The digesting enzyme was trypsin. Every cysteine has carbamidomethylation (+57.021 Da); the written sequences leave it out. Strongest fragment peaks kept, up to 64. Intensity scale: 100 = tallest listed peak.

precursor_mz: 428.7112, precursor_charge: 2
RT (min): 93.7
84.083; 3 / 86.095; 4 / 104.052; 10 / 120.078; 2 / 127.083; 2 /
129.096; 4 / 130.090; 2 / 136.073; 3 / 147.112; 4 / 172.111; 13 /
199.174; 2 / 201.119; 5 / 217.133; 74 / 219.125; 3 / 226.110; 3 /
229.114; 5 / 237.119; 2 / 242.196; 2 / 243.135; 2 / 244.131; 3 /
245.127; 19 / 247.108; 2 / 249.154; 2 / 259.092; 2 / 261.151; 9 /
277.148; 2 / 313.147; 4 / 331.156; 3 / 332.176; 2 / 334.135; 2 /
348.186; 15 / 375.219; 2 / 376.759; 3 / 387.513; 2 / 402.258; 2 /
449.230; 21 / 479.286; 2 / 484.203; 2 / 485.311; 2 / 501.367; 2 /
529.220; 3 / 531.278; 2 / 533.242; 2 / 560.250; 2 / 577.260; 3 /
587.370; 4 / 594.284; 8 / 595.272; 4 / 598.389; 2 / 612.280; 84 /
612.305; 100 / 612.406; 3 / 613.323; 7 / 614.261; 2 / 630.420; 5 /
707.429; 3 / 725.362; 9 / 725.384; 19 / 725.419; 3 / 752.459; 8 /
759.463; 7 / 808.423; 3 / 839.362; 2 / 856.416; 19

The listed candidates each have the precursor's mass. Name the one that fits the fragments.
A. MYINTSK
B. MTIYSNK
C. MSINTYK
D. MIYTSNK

Select D (MIYTSNK). Matched b and y fragment ions: 3 for A, 4 for B, 2 for C and 6 for D.

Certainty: 0.99
Peak annotations:
ion	m/z
y5	612.305
a2	217.133
y4	449.230
y6	725.384
b2	245.127
precursor	856.416
y3	348.186
imm(M)	104.052
y2	261.151
y5-H2O	594.284
y5-NH3	595.272
y1	147.112
imm(L/I)	86.095
y3-NH3	331.156
y2-NH3	244.131
imm(Y)	136.073